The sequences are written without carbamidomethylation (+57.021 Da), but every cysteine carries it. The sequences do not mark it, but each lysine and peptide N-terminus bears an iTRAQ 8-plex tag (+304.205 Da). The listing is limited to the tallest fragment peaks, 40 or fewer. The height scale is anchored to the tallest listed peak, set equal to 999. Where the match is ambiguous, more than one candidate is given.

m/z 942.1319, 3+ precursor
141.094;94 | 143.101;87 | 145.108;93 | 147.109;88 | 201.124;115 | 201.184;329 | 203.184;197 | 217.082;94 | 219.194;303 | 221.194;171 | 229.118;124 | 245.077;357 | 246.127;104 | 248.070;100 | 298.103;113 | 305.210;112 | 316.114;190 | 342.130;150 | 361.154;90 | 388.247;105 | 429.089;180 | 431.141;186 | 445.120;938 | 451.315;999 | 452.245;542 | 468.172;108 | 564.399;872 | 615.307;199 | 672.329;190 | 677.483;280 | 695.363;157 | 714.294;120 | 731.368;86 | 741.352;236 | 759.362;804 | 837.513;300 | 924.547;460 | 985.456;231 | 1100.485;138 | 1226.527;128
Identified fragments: 451.315 (y1+), 564.399 (y2+), 677.483 (y3+), 837.513 (y4+), 924.547 (y5+), 452.245 (b1+), 615.307 (b2+), 672.329 (b3+), 759.362 (b4+), 985.456 (b6+), 1100.485 (b7+), 695.363 (b4-CH4SO+), 741.352 (b4-H2O+), 1226.527 (b9-H2O+), 731.368 (a4+), 201.124 (internal-SI), 217.082 (internal-ED-CO), 229.118 (internal-ID), 245.077 (internal-ED), 248.070 (internal-SC), 298.103 (internal-DEA-H2O), 316.114 (internal-DEA), 342.130 (internal-PED), 361.154 (internal-LSC), 431.141 (internal-DEAD), 305.210 (whole tag)
Call: M(ox)YGSPEDGSIDEADLSCILK
Estimated probability: 0.99
Modified residues: oxidation on M1
Elemental formula: C106[13C]14H194N28[15N]2O43S2
Monoisotopic mass: 2823.3768 Da
Precursor mass error: -1.0 ppm
Order taken from the database: P5-E6, G8-L15

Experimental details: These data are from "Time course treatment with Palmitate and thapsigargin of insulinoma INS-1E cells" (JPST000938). Species sampled: Rattus rattus. Peptides were produced with trypsin as the protease. Recorded with HCD fragmentation (instrument: LTQ Orbitrap Velos).